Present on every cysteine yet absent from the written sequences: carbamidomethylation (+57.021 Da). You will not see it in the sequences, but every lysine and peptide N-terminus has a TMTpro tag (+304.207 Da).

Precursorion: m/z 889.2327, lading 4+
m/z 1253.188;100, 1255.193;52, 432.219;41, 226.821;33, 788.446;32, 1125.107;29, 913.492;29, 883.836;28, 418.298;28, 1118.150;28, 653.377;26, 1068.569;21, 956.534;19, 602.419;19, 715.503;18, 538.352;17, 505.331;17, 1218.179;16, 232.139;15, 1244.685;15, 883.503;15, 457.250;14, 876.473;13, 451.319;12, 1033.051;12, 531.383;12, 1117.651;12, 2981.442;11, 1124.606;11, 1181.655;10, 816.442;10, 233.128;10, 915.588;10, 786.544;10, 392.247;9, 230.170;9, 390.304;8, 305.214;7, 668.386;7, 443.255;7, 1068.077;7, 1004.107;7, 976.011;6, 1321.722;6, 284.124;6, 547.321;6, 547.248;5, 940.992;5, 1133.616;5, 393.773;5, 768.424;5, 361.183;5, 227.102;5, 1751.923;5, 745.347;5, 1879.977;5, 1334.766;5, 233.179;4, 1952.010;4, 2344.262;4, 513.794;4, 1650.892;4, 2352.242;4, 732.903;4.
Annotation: 451.319 -> y(1) +K | 538.352 -> y(2) +S | 653.377 -> y(3) +N[Deamidated] | 816.442 -> y(4) +Y | 913.492 -> y(5) +P | 457.250 -> y(5) 2+ | 513.794 -> y(6) 2+ +L | 392.247 -> b(1) +S | 505.331 -> b(2) +I | 788.446 -> b(5) +PAD | 956.534 -> b(7) +PA | 1068.077 -> b(18) 2+ | 1133.616 -> b(19) 2+ +M | 1124.606 -> b(19)-H2O 2+ | 284.124 -> internal PAD | 305.214 -> tag ion
Match: SIPADPAPELGLDTSRPIMYVLPYN[Deamidated]SK, very likely, 90%
Formula: C149[13C]14H259N33[15N]4O48S | Backbone bonds with an ion: 12 of 26 | Precursor neutral mass: 3552.902 Da | Order taken from the database: P3-D5, P6-A7, P8-I18, Y20-V21

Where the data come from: Digested with trypsin. Which instrument? Orbitrap Fusion Lumos.